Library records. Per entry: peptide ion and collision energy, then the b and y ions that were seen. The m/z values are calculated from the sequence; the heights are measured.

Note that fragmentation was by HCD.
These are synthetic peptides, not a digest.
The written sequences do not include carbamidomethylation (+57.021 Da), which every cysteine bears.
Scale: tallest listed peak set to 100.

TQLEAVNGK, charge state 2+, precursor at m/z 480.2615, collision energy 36
- [147.113,14] y1
- [204.134,39] y2
- [230.114,100] b2
- [318.177,95] y3
- [343.198,7] b3
- [417.246,32] y4
- [488.283,48] y5
- [617.325,40] y6
- [730.409,50] y7

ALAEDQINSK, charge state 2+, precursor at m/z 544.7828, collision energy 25
- [147.113,1] y1
- [185.128,52] b2
- [234.145,5] y2
- [256.166,13] b3
- [348.188,11] y3
- [385.208,4] b4
- [417.204,1] y7(2+)
- [452.722,18] y8(2+)
- [461.272,6] y4
- [500.235,1] b5
- [509.264,10] y9(2+)
- [589.330,6] y5
- [628.294,2] b6
- [704.357,28] y6
- [741.378,2] b7
- [833.400,32] y7
- [904.437,100] y8

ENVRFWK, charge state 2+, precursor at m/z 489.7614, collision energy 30
- [147.113,100] y1
- [244.093,27] b2
- [333.192,27] y2
- [368.219,7] y5(2+)
- [425.240,40] y6(2+)
- [480.261,20] y3
- [499.262,31] b4
- [636.362,33] y4
- [646.331,49] b5
- [735.430,42] y5
- [832.410,87] b6
- [849.473,24] y6

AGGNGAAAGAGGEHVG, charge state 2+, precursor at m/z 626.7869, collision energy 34
- [129.066,18] b2
- [186.087,13] b3
- [300.130,20] b4
- [312.167,66] y3
- [357.152,13] b5
- [428.189,9] b6
- [441.209,7] y4
- [498.231,18] y5
- [499.226,4] b7
- [555.252,40] y6
- [626.289,42] y7
- [683.311,100] y8
- [754.348,94] y9
- [755.343,22] b11
- [825.385,95] y10
- [896.422,28] y11
- [953.444,33] y12

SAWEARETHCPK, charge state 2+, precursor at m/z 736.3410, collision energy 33
- [147.113,12] y1
- [159.076,5] b2
- [244.166,100] y2
- [345.156,7] b3
- [386.176,7] y6(2+)
- [404.196,47] y3
- [499.745,10] y8(2+)
- [534.747,20] b9(2+)
- [541.255,8] y4
- [614.762,34] b10(2+)
- [642.303,8] y5
- [657.306,22] y10(2+)
- [830.379,11] b7
- [931.427,19] b8
- [1068.486,48] b9
- [1127.526,10] y9
- [1228.516,47] b10

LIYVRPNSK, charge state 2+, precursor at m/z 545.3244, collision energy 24
- [147.113,5] y1
- [227.175,31] b2
- [234.145,3] y2
- [390.239,8] b3
- [432.240,37] y7(2+)
- [445.241,9] y4
- [488.782,17] y8(2+)
- [601.342,7] y5
- [645.408,3] b5
- [700.410,14] y6
- [863.473,100] y7
- [976.557,3] y8

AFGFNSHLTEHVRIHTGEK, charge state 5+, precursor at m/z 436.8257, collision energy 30
- [147.113,91] y1
- [219.113,32] b2
- [276.155,7] y2
- [333.177,28] y3
- [434.225,44] y4
- [470.272,8] y8(2+)
- [519.615,62] y13(3+)
- [537.279,9] b14(3+)
- [538.802,30] y9(2+)
- [548.625,36] y14(3+)
- [571.283,21] y5
- [586.640,76] y15(3+)
- [603.323,19] y10(2+)
- [653.847,73] y11(2+)
- [654.670,33] y17(3+)
- [710.389,100] y12(2+)
- [778.918,32] y13(2+)
- [822.434,19] y14(2+)
- [840.469,7] y7

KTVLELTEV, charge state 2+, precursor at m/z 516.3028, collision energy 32
- [118.086,100] y1
- [230.150,7] b2
- [247.129,19] y2
- [329.218,14] b3
- [348.177,16] y3
- [393.242,6] b7(2+)
- [442.302,19] b4
- [461.261,6] y4
- [571.345,80] b5
- [684.429,65] b6
- [785.477,48] b7
- [914.519,49] b8

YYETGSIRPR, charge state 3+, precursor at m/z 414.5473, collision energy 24
- [272.172,2] y2
- [327.134,4] b2
- [343.209,3] y6(2+)
- [393.733,20] y7(2+)
- [458.254,100] y8(2+)
- [539.786,76] y9(2+)

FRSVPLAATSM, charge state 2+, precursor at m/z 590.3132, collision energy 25
- [150.058,26] y1
- [237.090,87] y2
- [294.169,1] b5(2+)
- [338.138,26] y3
- [386.229,25] b7(2+)
- [409.175,8] y4
- [421.748,52] b8(2+)
- [472.272,36] b9(2+)
- [480.212,4] y5
- [490.277,30] b4
- [515.788,4] b10(2+)
- [587.330,2] b5
- [690.349,19] y7
- [700.414,31] b6
- [771.451,59] b7
- [842.488,100] b8
- [943.536,78] b9
- [1030.568,20] b10

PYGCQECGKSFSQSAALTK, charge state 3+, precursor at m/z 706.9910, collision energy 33
- [147.113,30] y1
- [248.160,62] y2
- [261.123,35] b2
- [318.145,18] b3
- [361.245,26] y3
- [432.282,26] y4
- [478.175,12] b4
- [503.319,9] y5
- [584.232,7] b10(2+)
- [584.322,2] y11(2+)
- [590.351,26] y6
- [606.234,13] b5
- [612.833,6] y12(2+)
- [657.766,1] b11(2+)
- [692.848,17] y13(2+)
- [718.409,13] y7
- [735.277,16] b6
- [757.369,9] y14(2+)
- [765.311,2] b13(2+)
- [805.441,42] y8
- [808.827,4] b14(2+)
- [821.399,9] y15(2+)
- [844.346,7] b15(2+)
- [879.864,5] b16(2+)
- [895.307,11] b7
- [901.414,13] y16(2+)
- [929.925,100] y17(2+)
- [936.406,2] b17(2+)
- [952.329,6] b8
- [952.510,25] y9
- [1011.456,62] y18(2+)
- [1039.542,55] y10
- [1080.424,7] b9
- [1224.658,14] y12
- [1314.524,2] b11
- [1384.689,7] y13
- [1513.732,4] y14

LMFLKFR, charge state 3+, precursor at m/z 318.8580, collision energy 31
- [175.119,44] y1
- [245.132,6] b2
- [282.187,10] y4(2+)
- [322.187,37] y2
- [355.721,24] y5(2+)
- [421.241,13] y6(2+)
- [450.282,79] y3
- [563.366,100] y4
- [710.435,56] y5